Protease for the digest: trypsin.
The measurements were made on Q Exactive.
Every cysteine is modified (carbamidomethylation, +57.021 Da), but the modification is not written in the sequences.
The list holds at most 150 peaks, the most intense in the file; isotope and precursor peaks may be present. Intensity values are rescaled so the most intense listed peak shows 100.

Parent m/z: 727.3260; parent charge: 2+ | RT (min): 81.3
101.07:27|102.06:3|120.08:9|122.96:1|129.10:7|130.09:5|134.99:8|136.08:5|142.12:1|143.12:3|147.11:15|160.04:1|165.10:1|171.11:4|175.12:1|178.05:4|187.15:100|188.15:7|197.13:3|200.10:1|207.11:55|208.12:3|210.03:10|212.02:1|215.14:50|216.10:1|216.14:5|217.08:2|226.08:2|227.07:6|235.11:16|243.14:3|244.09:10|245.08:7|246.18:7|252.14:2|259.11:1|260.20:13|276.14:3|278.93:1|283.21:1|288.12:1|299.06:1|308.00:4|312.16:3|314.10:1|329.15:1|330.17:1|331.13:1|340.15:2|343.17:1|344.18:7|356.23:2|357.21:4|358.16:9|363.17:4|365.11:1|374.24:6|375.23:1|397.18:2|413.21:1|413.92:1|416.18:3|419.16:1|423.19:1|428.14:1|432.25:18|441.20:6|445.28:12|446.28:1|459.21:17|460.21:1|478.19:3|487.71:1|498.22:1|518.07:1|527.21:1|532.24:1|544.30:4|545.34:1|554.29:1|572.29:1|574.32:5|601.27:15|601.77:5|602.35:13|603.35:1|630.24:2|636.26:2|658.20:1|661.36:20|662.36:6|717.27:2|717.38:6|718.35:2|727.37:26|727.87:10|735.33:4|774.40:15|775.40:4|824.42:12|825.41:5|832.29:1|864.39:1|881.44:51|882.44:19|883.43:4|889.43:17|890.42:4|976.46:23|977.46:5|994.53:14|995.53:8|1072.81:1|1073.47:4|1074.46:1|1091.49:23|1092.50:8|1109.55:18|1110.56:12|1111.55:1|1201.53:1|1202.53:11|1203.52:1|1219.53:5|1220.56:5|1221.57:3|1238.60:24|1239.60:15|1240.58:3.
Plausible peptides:
1. SFQDSN[Deamidated]GDGIGDLK | confident, 99%
PTMs: deamidation on N6
Chemical formula: C60H92N16O26
Theoretical neutral mass: 1452.6369 Da
Cleavages seen: 12 of 13
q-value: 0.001
Measured neutral mass: 1452.637 Da
Residues whose order the peaks leave open: S1-F2
What each peak is: 147.11 y1; 260.20 y2; 375.23 y3; 432.25 y4; 545.34 y5; 602.35 y6; 717.38 y7; 774.40 y8; 889.43 y9; 976.46 y10; 1091.49 y11; 235.11 b2; 363.17 b3; 478.19 b4; 129.10 y1-H2O; 130.09 y1-NH3; 357.21 y3-H2O; 1201.53 y12-H2O; 1202.53 y12-NH3; 601.27 y12-H2O(2+); 207.11 a2; 331.13 int(QDS); 101.07 imm Q; 120.08 imm F; 208.12 a2 iso1; 601.77 y12-H2O(2+) iso1; 775.40 y8 iso1; 977.46 y10 iso1; 1092.50 y11 iso1